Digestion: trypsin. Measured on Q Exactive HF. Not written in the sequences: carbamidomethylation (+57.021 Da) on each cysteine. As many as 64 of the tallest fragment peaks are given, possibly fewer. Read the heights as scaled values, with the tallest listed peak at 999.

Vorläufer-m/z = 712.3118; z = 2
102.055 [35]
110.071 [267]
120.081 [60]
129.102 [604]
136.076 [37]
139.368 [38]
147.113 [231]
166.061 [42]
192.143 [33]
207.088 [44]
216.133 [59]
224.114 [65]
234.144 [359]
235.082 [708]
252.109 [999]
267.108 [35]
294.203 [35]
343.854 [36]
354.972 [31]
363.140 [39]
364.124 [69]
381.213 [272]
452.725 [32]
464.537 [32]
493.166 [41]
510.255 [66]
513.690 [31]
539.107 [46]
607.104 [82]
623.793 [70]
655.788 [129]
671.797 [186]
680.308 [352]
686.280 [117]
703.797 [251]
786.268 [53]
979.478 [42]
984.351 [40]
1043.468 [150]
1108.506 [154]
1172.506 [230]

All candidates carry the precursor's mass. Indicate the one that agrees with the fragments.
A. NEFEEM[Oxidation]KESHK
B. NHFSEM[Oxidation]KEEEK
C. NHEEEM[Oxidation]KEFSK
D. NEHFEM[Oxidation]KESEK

C; NHEEEM[Oxidation]KEFSK.

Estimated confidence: almost certain
Explained peaks: 147.113 [y1 +K]; 234.144 [y2 +S]; 381.213 [y3 +F]; 510.255 [y4 +E]; 1043.468 [y8]; 1172.506 [y9 +E]; 252.109 [b2 +NH]; 786.268 [b6]; 129.102 [y1-H2O]; 216.133 [y2-H2O]; 1108.506 [y9-CH4SO]; 235.082 [b2-NH3]; 363.140 [b3-H2O]; 364.124 [b3-NH3]; 493.166 [b4-NH3]; 513.690 [b8-NH3++]; 224.114 [a2]; 680.308 [p-CH4SO++]; 703.797 [p-NH3++]; 267.108 [internal-HE]; 102.055 [E immonium]; 110.071 [H immonium]; 120.081 [F immonium]